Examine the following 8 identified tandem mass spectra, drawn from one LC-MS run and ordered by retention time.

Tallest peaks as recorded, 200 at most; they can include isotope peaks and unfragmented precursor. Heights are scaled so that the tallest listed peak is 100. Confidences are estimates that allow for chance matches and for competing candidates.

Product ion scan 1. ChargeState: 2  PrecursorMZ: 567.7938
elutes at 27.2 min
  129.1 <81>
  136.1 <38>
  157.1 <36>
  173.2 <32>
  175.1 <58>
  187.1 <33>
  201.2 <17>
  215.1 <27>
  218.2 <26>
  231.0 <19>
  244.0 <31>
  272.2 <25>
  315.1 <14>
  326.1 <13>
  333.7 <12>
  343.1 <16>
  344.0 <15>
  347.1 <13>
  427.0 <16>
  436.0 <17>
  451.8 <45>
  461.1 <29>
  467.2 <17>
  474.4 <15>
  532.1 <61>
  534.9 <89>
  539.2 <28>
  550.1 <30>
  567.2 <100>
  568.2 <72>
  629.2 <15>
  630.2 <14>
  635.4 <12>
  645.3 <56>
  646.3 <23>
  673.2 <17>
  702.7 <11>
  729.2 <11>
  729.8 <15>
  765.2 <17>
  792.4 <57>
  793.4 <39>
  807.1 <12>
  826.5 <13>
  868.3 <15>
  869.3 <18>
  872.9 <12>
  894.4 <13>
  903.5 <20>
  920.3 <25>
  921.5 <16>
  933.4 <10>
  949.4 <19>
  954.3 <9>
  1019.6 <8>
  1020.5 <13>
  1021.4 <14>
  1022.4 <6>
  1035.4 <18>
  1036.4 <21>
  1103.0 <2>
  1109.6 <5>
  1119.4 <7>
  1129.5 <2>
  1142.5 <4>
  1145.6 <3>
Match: VDQFLANEAK
Reliability: 0.99
Mass error: +1.2 ppm | Residues the ladder does not order: A9-K10
Peak identities: y1-H2O+ = 129.1, y5+ = 532.1, y7+ = 792.4, y6+ = 645.3, a2+ = 187.1, y4+ = 461.1, b2+ = 215.1, y2+ = 218.2, y8+ = 920.3, y6+ 13C = 646.3, y8-NH3+ = 903.5, y9+ = 1035.4, y8+ 13C = 921.5, b3+ = 343.1, a3+ = 315.1, y3+ = 347.1, b3-NH3+ = 326.1

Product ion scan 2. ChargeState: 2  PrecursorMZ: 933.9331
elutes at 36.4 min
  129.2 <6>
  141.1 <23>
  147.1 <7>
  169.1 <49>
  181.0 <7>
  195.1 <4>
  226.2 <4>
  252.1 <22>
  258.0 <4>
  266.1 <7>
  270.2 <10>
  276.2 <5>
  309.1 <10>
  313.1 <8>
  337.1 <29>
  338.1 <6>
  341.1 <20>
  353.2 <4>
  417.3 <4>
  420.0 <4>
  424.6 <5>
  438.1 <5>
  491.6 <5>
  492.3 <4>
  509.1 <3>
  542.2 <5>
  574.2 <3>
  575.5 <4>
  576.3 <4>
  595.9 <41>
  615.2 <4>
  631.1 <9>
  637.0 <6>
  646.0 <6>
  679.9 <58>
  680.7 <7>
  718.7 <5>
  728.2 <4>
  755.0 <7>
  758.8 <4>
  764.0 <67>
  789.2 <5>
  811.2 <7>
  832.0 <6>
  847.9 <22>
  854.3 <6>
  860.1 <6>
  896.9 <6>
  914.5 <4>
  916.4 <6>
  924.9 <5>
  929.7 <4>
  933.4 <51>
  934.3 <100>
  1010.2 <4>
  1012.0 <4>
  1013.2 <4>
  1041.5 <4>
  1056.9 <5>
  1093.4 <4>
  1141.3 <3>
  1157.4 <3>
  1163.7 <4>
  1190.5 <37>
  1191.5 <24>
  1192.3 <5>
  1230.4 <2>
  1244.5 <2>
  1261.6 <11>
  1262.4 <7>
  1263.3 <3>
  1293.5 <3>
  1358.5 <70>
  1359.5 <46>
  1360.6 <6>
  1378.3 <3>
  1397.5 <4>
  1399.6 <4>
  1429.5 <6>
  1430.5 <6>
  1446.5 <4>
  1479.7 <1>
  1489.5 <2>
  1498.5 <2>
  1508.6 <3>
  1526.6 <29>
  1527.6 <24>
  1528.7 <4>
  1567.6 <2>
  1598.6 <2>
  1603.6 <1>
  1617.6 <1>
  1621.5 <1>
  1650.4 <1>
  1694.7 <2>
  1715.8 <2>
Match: ATPAPAPAPEDELDESEK
Reliability: 0.99
Mass error: -0.8 ppm | Residues the ladder does not order: A1-T2, E10-D14, E15-S16
Peak identities: y12+ = 1358.5, y14++ = 764.0, y12++ = 679.9, y12+ 13C = 1359.5, y10++ = 595.9, y10+ = 1190.5, y14+ = 1526.6, y10+ 13C = 1191.5, y14+ 13C = 1527.6, b3-H2O+ = 252.1, y16++ = 847.9, b4+ = 341.1, y11+ = 1261.6, b3+ = 270.2, y11++ = 631.1, a4+ = 313.1, y11+ 13C = 1262.4, y14-H2O++ = 755.0, y1+ = 147.1, y1-H2O+ = 129.2, y13+ 13C = 1430.5, y13+ = 1429.5, b5+ = 438.1, y2+ = 276.2, p-H2O++ = 924.9, y2-H2O+ = 258.0, b5-H2O+ = 420.0, y9+ = 1093.4, y4+ = 492.3, y14-H2O+ = 1508.6, b6+ = 509.1, y16+ = 1694.7, y11-NH3+ = 1244.5

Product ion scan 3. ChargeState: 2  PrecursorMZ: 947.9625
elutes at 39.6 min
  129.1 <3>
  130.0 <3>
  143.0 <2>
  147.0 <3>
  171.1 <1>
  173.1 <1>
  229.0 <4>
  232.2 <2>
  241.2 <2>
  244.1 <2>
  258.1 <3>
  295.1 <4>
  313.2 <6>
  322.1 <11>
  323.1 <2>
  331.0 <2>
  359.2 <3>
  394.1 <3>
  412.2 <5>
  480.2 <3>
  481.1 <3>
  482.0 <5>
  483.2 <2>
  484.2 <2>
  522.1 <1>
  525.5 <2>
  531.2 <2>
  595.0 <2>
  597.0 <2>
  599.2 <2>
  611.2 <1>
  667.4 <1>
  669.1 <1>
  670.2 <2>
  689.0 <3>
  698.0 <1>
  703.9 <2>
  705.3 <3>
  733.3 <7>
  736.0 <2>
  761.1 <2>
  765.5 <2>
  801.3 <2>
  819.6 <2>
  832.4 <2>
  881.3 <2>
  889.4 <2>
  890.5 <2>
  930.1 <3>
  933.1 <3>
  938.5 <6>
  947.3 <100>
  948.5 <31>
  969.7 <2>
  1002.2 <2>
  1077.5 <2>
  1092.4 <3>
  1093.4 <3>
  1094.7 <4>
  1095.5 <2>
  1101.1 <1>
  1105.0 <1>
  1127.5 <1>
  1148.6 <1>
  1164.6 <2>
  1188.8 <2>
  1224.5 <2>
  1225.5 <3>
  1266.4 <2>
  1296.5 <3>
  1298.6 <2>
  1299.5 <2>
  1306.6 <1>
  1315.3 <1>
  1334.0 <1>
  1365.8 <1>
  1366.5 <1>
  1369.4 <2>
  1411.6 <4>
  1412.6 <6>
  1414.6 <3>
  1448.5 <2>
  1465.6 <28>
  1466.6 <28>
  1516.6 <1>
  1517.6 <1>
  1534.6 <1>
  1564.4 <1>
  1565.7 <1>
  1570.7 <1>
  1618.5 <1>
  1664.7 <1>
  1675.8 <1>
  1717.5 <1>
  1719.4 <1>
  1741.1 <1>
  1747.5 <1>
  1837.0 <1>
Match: AASTVPCTSSTGETITGVGR
Reliability: 0.98
Mass error: +0.1 ppm | Residues the ladder does not order: S3-V5, P6-T8, S10-T11, E13-V18, G19-R20
Peak identities: y15+ = 1465.6, y15+ 13C = 1466.6, y15++ = 733.3, b5-H2O+ = 412.2, y11+ = 1077.5, b2+ = 143.0, y2+ = 232.2, y15-NH3+ = 1448.5, y8+ = 832.4, y12+ = 1164.6, y9+ = 889.4

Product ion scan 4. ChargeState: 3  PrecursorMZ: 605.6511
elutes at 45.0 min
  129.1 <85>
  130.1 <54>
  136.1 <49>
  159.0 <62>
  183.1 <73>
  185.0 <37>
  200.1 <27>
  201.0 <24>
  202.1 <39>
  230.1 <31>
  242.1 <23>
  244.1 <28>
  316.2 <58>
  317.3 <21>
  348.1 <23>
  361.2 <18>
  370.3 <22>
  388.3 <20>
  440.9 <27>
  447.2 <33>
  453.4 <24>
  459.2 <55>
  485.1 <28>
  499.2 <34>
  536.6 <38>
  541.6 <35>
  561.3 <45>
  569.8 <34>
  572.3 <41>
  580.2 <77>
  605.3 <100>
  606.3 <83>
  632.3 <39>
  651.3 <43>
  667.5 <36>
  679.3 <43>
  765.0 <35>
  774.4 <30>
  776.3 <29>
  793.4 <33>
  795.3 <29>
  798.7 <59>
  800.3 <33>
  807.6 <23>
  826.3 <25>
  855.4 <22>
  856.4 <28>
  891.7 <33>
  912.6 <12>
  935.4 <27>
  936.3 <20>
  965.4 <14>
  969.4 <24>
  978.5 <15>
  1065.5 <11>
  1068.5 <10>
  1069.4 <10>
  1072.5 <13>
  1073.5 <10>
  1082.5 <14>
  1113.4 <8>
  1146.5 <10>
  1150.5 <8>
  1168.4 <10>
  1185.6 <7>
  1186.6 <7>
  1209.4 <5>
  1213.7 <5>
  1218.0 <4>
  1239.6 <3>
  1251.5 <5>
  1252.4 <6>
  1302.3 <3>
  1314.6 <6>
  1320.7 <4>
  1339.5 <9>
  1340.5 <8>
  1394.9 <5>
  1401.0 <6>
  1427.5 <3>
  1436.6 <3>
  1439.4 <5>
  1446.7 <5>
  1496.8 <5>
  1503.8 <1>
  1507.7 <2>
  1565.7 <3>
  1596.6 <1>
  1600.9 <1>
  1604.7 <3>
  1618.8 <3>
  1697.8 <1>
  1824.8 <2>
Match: SNWNKEQQDLIAQIK
Reliability: 0.99
Mass error: -0.4 ppm | Residues the ladder does not order: S1-N2, W3-K5, E6-Q8, D9-L10, Q13-K15
Peak identities: y1-H2O+ = 129.1, imm. W = 159.0, y4+ = 459.2, b11++ = 679.3, y5+ = 572.3, b2+ = 202.1, y6-H2O+ = 667.5, y7+ = 800.3, y4++ = 230.1, b14-H2O++ or b14-NH3++ = 826.3, y2-H2O+ = 242.1, y13++ = 807.6, y14-H2O++ = 855.4, y3-H2O+ or b3-H2O+ = 370.3, y3+ = 388.3, b11-NH3+ = 1339.5, b9-NH3+ = 1113.4, b11-NH3+ 13C = 1340.5, y10+ = 1185.6, b12+ = 1427.5

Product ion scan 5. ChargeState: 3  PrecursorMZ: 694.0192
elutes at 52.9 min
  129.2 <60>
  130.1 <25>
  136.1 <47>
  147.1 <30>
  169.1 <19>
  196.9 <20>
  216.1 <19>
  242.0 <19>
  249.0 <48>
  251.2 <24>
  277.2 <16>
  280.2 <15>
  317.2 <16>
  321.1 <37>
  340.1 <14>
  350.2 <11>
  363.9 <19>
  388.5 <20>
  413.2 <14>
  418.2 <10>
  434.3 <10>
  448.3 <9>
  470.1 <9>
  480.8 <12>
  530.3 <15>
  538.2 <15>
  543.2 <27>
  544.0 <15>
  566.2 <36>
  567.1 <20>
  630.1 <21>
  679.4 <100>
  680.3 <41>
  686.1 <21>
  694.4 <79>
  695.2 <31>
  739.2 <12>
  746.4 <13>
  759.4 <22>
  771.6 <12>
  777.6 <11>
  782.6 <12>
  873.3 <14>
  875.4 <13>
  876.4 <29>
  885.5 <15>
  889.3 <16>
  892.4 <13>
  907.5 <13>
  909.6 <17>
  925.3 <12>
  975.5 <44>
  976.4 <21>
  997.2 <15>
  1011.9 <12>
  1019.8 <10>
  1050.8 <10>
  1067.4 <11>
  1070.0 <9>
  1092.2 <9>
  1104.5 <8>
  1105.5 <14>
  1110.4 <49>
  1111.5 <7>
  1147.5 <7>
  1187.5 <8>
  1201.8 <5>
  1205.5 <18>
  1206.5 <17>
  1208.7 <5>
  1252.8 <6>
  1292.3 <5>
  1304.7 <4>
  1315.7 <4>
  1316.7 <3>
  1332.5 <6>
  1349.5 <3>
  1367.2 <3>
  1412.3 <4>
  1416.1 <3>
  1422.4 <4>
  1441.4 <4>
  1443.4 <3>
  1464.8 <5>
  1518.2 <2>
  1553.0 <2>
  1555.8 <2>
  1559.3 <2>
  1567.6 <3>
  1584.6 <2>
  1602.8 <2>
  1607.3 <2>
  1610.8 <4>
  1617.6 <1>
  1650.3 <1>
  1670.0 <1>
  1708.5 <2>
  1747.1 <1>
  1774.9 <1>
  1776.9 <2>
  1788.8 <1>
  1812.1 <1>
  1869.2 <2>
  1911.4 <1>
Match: HLISDIPVTESEESPELGK
Reliability: 0.99
Mass error: -0.7 ppm | Species: Xenopus laevis | Residues the ladder does not order: H1-L2, I3-D5, S11-E12, P15-E16, L17-G18
Peak identities: b6+ = 679.4, y1-H2O+ = 129.2, y9+ = 975.5, b6+ 13C = 680.3, b5+ = 566.2, y1+ = 147.1, y5+ = 543.2, b2+ = 251.2, y7+ = 759.4, y6+ = 630.1, y11+ = 1205.5, y11+ 13C = 1206.5, y3+ = 317.2, a5+ = 538.2, b6++ = 340.1, b10+ = 1105.5, b16-H2O++ = 873.3, b8+ = 875.4, y10+ = 1104.5, y11-H2O+ = 1187.5, y12+ = 1304.7

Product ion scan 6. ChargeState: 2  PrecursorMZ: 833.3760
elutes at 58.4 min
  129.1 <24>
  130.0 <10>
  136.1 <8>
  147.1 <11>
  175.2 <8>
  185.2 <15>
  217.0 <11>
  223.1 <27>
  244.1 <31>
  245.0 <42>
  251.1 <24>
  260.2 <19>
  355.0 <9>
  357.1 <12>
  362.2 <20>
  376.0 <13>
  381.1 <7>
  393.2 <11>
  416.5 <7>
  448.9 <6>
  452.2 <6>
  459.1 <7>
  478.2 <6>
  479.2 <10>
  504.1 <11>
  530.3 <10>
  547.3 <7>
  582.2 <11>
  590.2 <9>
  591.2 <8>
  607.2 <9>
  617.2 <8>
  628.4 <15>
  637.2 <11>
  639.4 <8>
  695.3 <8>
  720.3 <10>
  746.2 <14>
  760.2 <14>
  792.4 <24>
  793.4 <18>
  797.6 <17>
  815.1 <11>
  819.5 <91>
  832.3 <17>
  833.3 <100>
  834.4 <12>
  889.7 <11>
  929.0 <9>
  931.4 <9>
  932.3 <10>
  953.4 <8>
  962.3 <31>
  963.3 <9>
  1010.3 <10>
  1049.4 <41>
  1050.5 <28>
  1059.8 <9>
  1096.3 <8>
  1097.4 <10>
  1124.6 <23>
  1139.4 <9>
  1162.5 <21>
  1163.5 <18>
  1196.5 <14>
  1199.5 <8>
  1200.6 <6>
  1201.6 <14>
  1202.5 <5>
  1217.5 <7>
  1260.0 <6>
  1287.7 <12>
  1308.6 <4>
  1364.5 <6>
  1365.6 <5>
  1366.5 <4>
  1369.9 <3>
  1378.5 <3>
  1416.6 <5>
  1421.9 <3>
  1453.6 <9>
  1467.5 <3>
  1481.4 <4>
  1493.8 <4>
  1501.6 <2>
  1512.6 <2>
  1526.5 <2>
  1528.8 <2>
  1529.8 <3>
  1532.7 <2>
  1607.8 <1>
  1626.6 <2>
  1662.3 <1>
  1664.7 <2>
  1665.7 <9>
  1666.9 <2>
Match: DEMQLSGISDMSQPK
Reliability: 0.99
Mass error: -0.7 ppm | Residues the ladder does not order: D1-E2, G7-I8, S9-D10, S12-Q13
Peak identities: b2+ = 245.0, y10+ = 1049.4, y2+ = 244.1, y9+ = 962.3, y10+ 13C = 1050.5, y7+ = 792.4, y1-H2O+ = 129.1, y11+ = 1162.5, y11+ 13C = 1163.5, b3+ = 376.0, b4+ = 504.1, y1+ = 147.1, a2+ = 217.0, y5+ = 590.2, y9+ 13C = 963.3, b5+ = 617.2, y4+ = 459.1, b14-H2O+ = 1501.6, y14-H2O+ = 1532.7

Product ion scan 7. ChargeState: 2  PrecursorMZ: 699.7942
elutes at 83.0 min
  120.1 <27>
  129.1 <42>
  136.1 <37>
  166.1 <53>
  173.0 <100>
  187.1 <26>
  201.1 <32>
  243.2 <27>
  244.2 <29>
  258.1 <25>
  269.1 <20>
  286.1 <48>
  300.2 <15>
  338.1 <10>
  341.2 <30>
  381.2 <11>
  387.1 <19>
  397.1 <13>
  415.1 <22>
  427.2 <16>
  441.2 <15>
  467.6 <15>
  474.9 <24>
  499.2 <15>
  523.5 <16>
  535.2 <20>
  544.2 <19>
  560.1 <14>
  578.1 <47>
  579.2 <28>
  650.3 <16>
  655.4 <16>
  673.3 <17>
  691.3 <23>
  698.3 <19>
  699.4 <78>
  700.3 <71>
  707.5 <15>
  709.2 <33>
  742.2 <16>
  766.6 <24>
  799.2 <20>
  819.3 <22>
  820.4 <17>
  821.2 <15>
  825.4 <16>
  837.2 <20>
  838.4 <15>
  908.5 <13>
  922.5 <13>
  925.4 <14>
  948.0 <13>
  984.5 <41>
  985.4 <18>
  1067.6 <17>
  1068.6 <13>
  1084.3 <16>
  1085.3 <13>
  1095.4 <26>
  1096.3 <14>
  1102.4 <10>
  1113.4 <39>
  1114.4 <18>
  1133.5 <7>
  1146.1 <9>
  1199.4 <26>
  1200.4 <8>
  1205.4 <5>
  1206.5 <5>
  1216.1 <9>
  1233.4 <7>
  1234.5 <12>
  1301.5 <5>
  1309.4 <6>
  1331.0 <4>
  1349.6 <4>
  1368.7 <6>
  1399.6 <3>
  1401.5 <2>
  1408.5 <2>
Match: DGLEFQMHSGMF
Reliability: 0.99
Mass error: -0.4 ppm | Species: Xenopus laevis | Residues the ladder does not order: D1-G2, S9-G10
Peak identities: b2+ = 173.0, y1+ = 166.1, b3+ = 286.1, y5+ = 578.1, y8+ = 984.5, y9+ = 1113.4, y6+ = 709.2, imm. F = 120.1, a3+ = 258.1, b4+ = 415.1, y7-H2O+ = 819.3, y7+ = 837.2, b5-H2O+ = 544.2, a4+ = 387.1, y8+ 13C = 985.4, y9+ 13C = 1114.4, b6-NH3+ = 673.3, b10-H2O+ = 1084.3, y4+ = 441.2, b4-H2O+ = 397.1, b10+ = 1102.4, b11+ = 1233.4, a11+ = 1205.4

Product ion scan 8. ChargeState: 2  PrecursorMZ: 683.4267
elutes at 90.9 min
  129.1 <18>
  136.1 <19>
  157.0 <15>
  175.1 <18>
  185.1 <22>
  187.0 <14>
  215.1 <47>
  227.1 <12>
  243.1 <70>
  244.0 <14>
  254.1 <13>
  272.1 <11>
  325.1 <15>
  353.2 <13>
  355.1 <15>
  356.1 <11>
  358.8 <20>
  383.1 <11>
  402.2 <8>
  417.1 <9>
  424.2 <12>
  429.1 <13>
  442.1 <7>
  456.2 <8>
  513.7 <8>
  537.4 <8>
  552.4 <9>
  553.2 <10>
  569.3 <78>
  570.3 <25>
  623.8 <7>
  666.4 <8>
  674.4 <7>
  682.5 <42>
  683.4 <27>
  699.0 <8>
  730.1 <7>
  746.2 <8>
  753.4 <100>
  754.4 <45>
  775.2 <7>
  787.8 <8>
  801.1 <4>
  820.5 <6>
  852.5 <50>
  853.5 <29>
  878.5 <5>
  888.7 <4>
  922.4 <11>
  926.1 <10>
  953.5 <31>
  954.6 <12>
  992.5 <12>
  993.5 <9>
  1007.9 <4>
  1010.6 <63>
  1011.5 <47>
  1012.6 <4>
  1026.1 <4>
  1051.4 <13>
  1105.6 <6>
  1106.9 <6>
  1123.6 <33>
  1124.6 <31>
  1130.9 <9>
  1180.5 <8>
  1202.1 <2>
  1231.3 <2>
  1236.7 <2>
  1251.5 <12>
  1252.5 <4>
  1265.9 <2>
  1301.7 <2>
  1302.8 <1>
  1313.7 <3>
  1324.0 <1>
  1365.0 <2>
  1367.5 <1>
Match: LELGTVALPAIIR
Reliability: 0.99
Mass error: -0.2 ppm | Residues the ladder does not order: L1-E2, A7-L8, P9-I12
Peak identities: y7+ = 753.4, y5+ = 569.3, b2+ = 243.1, y10+ = 1010.6, y8+ = 852.5, a2+ = 215.1, y10+ 13C = 1011.5, y7+ 13C = 754.4, y11+ = 1123.6, y9+ = 953.5, y8+ 13C = 853.5, y5+ 13C = 570.3, y1+ = 175.1, y1-H2O+ = 157.0, y9+ 13C = 954.6, y10-H2O+ = 992.5, y5-NH3+ = 552.4, b7-H2O+ = 666.4, p-H2O++ = 674.4, y11-H2O+ = 1105.6

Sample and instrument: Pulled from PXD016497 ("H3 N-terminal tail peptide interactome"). The analysed material came from Xenopus laevis. The study asks why the histone variant H3.3, and in particular its serine 31, is required for Xenopus gastrulation. Biotinylated H3.3 N-terminal tail peptides (wild type, S31A, phospho-mimic S31D) were used as baits in pull-downs from interphase or mitotic Xenopus egg extracts to identify proteins attracted or repelled by the S31 change. Recorded for this sample: material: egg extract; extract: biotinylated H3.3 N-terminal tail peptide pull-down, streptavidin beads. The protease used was trypsin. MS2 spectra: HCD, acquired on Orbitrap Fusion. MS2 resolution: low (0.5 m/z tolerance).